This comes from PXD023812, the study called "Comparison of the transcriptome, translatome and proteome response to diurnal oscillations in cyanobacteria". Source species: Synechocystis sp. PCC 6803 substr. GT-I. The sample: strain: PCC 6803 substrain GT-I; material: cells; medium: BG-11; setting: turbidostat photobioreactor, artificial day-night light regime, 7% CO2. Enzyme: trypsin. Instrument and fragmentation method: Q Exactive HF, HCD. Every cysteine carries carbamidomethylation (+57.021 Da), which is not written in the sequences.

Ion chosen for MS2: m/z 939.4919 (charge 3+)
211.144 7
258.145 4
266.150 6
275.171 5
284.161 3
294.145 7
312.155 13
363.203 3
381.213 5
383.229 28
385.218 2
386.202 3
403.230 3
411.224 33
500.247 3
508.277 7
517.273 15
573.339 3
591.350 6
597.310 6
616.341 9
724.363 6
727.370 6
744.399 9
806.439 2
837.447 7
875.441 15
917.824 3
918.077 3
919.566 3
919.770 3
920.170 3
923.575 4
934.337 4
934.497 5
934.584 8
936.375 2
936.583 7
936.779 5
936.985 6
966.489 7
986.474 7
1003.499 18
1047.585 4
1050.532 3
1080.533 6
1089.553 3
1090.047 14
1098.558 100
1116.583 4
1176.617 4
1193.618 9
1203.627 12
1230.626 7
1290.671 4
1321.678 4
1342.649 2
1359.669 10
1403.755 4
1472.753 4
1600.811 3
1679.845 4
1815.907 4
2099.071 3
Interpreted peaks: 275.171 y2 +QK; 403.230 y3 +Q; 517.273 y4 +N; 616.341 y5 +V; 744.399 y6 +Q; 875.441 y7 +M; 1003.499 y8 +Q; 1116.583 y9 +I; 1230.626 y10 +N; 1359.669 y11 +E; 1472.753 y12 +I; 1600.811 y13 +Q; 1815.907 y15 +SQ; 2099.071 y18 +PSV; 1098.558 y19++ +P; 1203.627 y21++ +PL; 312.155 b3 +[Gln->pyro-Glu]-QSL; 411.224 b4 +V; 508.277 b5 +P; 258.145 y2-NH3; 385.218 y3-H2O; 386.202 y3-NH3; 500.247 y4-NH3; 727.370 y6-NH3; 986.474 y8-NH3; 1342.649 y11-NH3; 1089.553 y19-H2O++; 1090.047 y19-NH3++; 294.145 b3-H2O; 284.161 a3; 383.229 a4; 211.144 internal-PL; 381.213 internal-PPSV; 591.350 internal-PLPPSV
Matches: {"[Gln->pyro-Glu]-QSLVPLPPSVSQQIENIQMQVNQQK": "99%"}
Mods: cyclisation to pyroglutamate on the N-terminus
Elemental formula: C122H202N34O40S
Precursor error: +0.0 ppm
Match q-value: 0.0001
Source protein: Slr1600 protein (slr1600, P72985)
Taxon: Synechocystis sp.
Measured neutral mass: 2815.454 Da
Order taken from the database: Q1-L3, P8-V10, S11-Q12, Q24-K25